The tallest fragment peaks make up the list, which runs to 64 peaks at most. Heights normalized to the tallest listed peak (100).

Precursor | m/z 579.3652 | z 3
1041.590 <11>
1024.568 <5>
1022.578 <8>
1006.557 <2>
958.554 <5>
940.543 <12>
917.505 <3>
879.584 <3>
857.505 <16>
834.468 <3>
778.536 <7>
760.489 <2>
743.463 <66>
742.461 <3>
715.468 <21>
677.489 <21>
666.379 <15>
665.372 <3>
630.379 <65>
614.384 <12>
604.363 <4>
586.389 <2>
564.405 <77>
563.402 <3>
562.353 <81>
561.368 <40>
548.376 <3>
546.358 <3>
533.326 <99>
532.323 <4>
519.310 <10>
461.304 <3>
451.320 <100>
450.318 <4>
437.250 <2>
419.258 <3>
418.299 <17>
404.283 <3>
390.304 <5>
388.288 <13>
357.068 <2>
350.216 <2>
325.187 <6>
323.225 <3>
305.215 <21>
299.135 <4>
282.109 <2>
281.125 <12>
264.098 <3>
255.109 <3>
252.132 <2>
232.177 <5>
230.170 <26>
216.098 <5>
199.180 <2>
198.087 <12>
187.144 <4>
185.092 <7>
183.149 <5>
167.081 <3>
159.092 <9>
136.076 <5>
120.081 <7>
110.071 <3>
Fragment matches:
y1 +K[+304.2071] 451.32
y2 +L 564.41
y3 +L 677.49
y4 +T 778.54
y5 +T 879.58
b1 +[+304.2071]-L 418.30
b2 +D 533.33
b3 +P 630.38
b4 +I 743.46
b5 +N 857.51
b6 +T 958.55
b6-H2O 940.54
b7-H2O 1041.59
a1 390.30
a4 715.47
internal NT-H2O 198.09
internal NT 216.10
internal PIN 325.19
tag ion 305.22
Potential peptides:
1. [+304.2071]-LDPINTTLLK[+304.2071] [99%]
Precursor error: -0.2 ppm
Intensity explained: 62%
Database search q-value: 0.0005
Residues the ladder does not order: none

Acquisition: In terms of species, the sample is from Mus musculus. Sample conditions: material: chondrocytes; extract: total protein (unenriched); fraction: 03. The enzyme used for digestion was trypsin. MS instrument: Orbitrap Fusion Lumos.